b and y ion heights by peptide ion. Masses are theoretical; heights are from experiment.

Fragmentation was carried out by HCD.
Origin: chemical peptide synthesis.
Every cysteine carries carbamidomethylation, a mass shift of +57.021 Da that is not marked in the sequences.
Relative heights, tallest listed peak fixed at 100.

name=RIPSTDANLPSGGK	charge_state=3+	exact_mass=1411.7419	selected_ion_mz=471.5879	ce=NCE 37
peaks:
147.113(7) = y1
184.126(1) = b3^2
204.134(9) = y2
223.124(8) = y5^2
227.642(1) = b4^2
261.156(26) = y3
270.192(34) = b2
279.666(1) = y6^2
335.680(1) = b6^2
348.188(35) = y4
367.245(1) = b3
371.198(1) = b7^2
445.241(100) = y5
454.277(13) = b4
484.762(1) = b9^2
555.325(6) = b5
558.325(10) = y6
670.352(60) = b6
672.367(9) = y7
741.389(14) = b7
743.405(3) = y8
855.432(31) = b8
858.432(1) = y9
968.516(1) = b9

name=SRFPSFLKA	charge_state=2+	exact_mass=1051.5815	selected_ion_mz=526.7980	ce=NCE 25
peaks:
218.150(28) = y2
244.140(2) = b2
331.234(4) = y3
361.685(1) = b6^2
391.209(2) = b3
418.227(3) = b7^2
478.302(1) = y4
482.274(6) = b8^2
488.262(1) = b4
575.294(4) = b5
662.387(2) = y6
722.362(29) = b6
809.456(2) = y7
835.446(100) = b7
963.541(1) = b8

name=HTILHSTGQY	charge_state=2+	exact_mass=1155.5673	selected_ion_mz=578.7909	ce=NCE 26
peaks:
182.081(8) = y1
239.114(25) = b2
301.674(2) = b5^2
310.140(7) = y2
345.190(3) = b6^2
352.198(4) = b3
367.161(6) = y3
395.714(4) = b7^2
424.225(8) = b8^2
468.209(5) = y4
488.254(100) = b9^2
510.261(1) = y9^2
555.241(8) = y5
602.341(13) = b5
689.373(5) = b6
692.300(7) = y6
790.421(3) = b7
805.384(4) = y7
847.442(5) = b8
918.468(11) = y8
975.501(4) = b9
1019.516(13) = y9

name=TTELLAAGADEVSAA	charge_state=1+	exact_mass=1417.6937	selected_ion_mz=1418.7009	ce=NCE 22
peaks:
445.229(3) = b4
558.313(7) = b5
629.350(15) = b6
700.388(27) = b7
719.321(19) = y8
757.409(16) = b8
790.358(29) = y9
828.446(33) = b9
861.395(20) = y10
943.473(19) = b10
974.479(8) = y11
1072.516(56) = b11
1087.563(3) = y12
1171.584(100) = b12
1216.606(5) = y13
1258.616(31) = b13
1329.653(30) = b14

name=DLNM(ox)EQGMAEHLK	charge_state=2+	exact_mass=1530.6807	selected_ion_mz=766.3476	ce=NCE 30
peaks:
147.113(100) = y1
229.118(57) = b2
260.197(31) = y2
343.161(34) = b3
397.256(16) = y3
490.197(13) = b4
526.298(11) = y4
597.336(23) = y5
652.292(24) = y11^2
785.397(32) = y7
913.456(17) = y8
1042.499(25) = y9

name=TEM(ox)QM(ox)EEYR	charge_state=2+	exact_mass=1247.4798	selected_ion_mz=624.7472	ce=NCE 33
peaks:
175.119(41) = y1
231.098(80) = b2
338.182(95) = y2
467.225(57) = y3
509.702(80) = y7^2
596.267(74) = y4
743.303(100) = y5
871.361(74) = y6
1018.397(81) = y7

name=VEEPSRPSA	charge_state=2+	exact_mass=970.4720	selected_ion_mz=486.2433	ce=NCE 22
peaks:
229.118(76) = b2
274.140(11) = y3
307.666(9) = y6^2
358.161(37) = b3
372.188(9) = y7^2
398.203(1) = b7^2
430.241(3) = y4
436.709(6) = y8^2
441.719(2) = b8^2
455.214(1) = b4
517.273(3) = y5
542.246(1) = b5
614.326(100) = y6
698.347(5) = b6
743.368(76) = y7
872.411(10) = y8
882.432(1) = b8

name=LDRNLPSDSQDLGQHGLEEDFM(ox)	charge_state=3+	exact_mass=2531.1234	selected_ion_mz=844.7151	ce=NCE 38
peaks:
166.053(100) = y1
313.122(28) = y2
499.262(3) = b4
612.346(3) = b5
621.291(4) = b11^2
838.903(8) = b15^2
867.414(14) = b16^2
911.458(4) = b8
923.956(4) = b17^2
988.477(4) = b18^2
998.490(27) = b9
1052.998(4) = b19^2
1110.512(9) = b20^2
1126.549(3) = b10
1241.576(25) = b11
1354.660(4) = b12
1411.681(7) = b13
1539.740(11) = b14

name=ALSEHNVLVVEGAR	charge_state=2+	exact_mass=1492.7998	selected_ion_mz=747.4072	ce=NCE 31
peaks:
175.119(14) = y1
185.128(13) = b2
272.160(9) = b3
303.178(25) = y3
401.203(1) = b4
432.220(15) = y4
531.289(30) = y5
538.262(20) = b5
547.309(74) = y10^2
611.831(8) = y11^2
630.357(40) = y6
652.305(29) = b6
655.347(48) = y12^2
711.889(12) = y13^2
743.441(81) = y7
751.373(24) = b7
842.509(55) = y8
864.457(13) = b8
956.552(100) = y9
963.526(11) = b9
1062.594(2) = b10
1093.611(41) = y10
1191.637(2) = b11
1222.654(10) = y11
1309.686(19) = y12

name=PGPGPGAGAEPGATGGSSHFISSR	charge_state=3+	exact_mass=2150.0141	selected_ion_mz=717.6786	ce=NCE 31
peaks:
155.081(37) = b2
175.119(23) = y1
252.134(8) = b3
262.151(6) = y2
309.156(47) = b4
349.183(25) = y3
373.701(16) = y6^2
417.217(13) = y7^2
460.733(10) = y8^2
462.267(21) = y4
489.244(13) = y9^2
517.754(26) = y10^2
534.267(21) = b7
568.278(34) = y11^2
591.289(9) = b8
603.797(12) = y12^2
609.336(40) = y5
632.307(10) = y13^2
662.326(20) = b9
680.834(100) = y14^2
745.355(5) = y15^2
746.394(21) = y6
771.850(8) = b19^2
791.368(69) = b10
809.384(43) = y17^2
833.426(17) = y7
845.384(16) = b20^2
873.414(10) = y19^2
920.458(19) = y8
921.940(22) = y20^2
945.442(20) = b12
950.451(15) = y21^2
977.480(23) = y9
1016.480(17) = b13
1034.501(51) = y10
1135.549(28) = y11
1174.549(10) = b15
1263.608(8) = y13
1360.660(17) = y14

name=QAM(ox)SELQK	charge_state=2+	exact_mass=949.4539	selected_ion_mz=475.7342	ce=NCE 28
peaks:
147.113(100) = y1
200.103(30) = b2
259.153(4) = y4^2
275.171(18) = y2
347.138(4) = b3
376.186(19) = y6^2
388.255(29) = y3
411.705(14) = y7^2
517.298(15) = y4
604.330(66) = y5
822.403(16) = y7